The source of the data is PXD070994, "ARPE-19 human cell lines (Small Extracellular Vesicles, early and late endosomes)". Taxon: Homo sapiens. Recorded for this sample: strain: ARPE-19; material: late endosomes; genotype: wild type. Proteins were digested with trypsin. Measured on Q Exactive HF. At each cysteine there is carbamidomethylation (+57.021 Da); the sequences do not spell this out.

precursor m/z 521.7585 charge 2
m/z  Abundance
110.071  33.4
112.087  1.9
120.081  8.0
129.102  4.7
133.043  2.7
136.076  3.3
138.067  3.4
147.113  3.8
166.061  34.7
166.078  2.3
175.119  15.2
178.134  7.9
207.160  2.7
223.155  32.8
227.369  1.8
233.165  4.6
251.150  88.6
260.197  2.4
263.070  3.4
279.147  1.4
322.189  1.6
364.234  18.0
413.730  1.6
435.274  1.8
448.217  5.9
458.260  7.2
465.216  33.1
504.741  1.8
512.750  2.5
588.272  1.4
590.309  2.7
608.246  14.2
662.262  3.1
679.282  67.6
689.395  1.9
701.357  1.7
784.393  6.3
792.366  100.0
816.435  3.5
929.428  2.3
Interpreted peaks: 175.119 -> y1 +R | 448.217 -> y4 +GSE | 608.246 -> y5 +C | 679.282 -> y6 +A | 792.366 -> y7 +L | 929.428 -> y8 +H | 465.216 -> y8(2+) | 251.150 -> b2 +LH | 364.234 -> b3 +L | 435.274 -> b4 +A | 662.262 -> y6-NH3 | 223.155 -> a2 | 512.750 -> parent-H2O(2+) | 322.189 -> int. HLA | 110.071 -> immonium H | 112.087 -> immonium R-NH3 | 133.043 -> immonium C(cam)
Shortlist:
1. LHLACGSER (confident)
PTMs: only the fixed ones
Error: -0.1 ppm
Explained intensity: 79%
Backbone bonds with an ion: 6 of 8
Organism: Homo sapiens
Measured neutral mass: 1041.502 Da
Residues the ladder does not order: G6-E8